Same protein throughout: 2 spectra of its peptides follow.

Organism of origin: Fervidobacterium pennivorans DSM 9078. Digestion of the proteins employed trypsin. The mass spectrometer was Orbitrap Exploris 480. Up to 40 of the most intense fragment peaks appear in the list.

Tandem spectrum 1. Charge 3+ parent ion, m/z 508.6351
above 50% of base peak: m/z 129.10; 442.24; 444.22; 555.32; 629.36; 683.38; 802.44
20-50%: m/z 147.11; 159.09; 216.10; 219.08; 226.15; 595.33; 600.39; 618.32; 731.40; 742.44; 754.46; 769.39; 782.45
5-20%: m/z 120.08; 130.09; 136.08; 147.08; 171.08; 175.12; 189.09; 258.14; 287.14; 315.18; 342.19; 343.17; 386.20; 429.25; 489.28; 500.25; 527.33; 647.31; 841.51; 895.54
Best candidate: RGEVIQVLPKEQK
Probability correct: 0.99
Other candidates: none close
Ion assignments:
ion	m/z
y5	629.36
y1-H2O	129.10
b6	683.38
b4	442.24
b5	555.32
b7	782.45
y1	147.11
a7	754.46
int PK	226.15
y6	742.44
b6++	342.19
y1-NH3	130.09
y5++	315.18
y2-NH3	258.14
b3	343.17
a5	527.33
y7	841.51
y3-H2O	386.20
b8	895.54
Probable co-eluting peptide: SQALENSLR/2 at m/z 509.27, with y1 175.12, b2 216.10, b3 287.14, y4 489.28, y5 618.32, y6 731.40, y7 802.44

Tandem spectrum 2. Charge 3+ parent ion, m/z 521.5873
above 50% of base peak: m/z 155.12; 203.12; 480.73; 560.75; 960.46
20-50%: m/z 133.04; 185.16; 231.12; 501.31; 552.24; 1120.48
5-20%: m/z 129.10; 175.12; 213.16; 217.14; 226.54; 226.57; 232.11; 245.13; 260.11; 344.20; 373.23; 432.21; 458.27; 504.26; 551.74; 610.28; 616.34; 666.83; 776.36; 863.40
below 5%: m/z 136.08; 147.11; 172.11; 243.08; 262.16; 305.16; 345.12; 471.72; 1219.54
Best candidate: VMLVC(cam)PSC(cam)DKPTR
Probability correct: 0.99
Other candidates: none close
Ion assignments:
ion	m/z
y8	960.46
a2	203.12
y9++	560.75
y8++	480.73
b2	231.12
imm. C(cam)	133.04
int LV-CO	185.16
y9	1120.48
y4	501.31
y9-NH3++	552.24
y7	863.40
int ML-CO	217.14
int ML	245.13
y9-H2O++	551.74
int LV	213.16
y3	373.23
y1	175.12
b3	344.20
y7++	432.21
y11++	666.83
int VC(cam)	260.11
y10++	610.28
int VC(cam)-CO	232.11
y6	776.36
y5	616.34
y8-H2O++	471.72
int C(cam)PS	345.12
y10	1219.54

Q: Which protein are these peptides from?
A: Large ribosomal subunit protein uL24 (rplX, H9UD86).

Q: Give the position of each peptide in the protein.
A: RGEVIQVLPKEQK (22-34), VMLVCPSCDKPTR (70-82).

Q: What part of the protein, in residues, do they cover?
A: Coverage: 26 of 107 residues, 24%.